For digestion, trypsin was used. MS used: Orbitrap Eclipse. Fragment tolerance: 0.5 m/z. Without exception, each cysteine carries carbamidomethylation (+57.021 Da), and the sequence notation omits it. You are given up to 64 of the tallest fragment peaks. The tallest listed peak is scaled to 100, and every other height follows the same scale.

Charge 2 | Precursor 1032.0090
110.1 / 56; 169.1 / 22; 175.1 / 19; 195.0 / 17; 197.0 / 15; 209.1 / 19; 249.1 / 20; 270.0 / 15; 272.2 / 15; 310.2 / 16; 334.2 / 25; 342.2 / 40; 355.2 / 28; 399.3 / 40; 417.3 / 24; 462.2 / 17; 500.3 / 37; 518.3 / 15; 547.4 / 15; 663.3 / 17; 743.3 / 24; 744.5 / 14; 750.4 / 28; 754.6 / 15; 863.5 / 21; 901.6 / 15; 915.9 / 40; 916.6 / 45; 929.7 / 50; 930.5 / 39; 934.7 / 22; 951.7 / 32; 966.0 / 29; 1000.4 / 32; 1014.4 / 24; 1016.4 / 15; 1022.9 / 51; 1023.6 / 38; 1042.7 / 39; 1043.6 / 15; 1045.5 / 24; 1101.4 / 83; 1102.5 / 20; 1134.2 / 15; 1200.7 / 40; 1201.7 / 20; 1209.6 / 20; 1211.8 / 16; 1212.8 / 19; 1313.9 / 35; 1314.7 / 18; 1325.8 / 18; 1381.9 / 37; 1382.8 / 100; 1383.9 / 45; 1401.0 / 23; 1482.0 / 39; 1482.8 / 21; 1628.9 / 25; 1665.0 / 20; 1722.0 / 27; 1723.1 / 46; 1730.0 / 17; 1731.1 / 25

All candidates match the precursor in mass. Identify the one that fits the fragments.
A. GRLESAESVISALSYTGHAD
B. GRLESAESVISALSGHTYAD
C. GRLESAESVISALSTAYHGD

A
Matched b and y ions stand at 16 for A, 11 for B and 11 for C.

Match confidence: 0.99
Assignments: 110.1 = imm. H; 310.2 = b3-NH3; 342.2 = y3; 399.3 = y4; 500.3 = y5; 663.3 = y6; 750.4 = y7; 863.5 = y8; 901.6 = a9; 929.7 = b9; 934.7 = y9; 1022.9 = prec-H2O(2+); 1042.7 = b10; 1043.6 = b10 13C; 1200.7 = b12; 1201.7 = b12 13C; 1313.9 = b13; 1314.7 = b13 13C; 1382.8 = b14-H2O; 1383.9 = b14-H2O 13C; 1401.0 = b14; 1665.0 = b16; 1722.0 = b17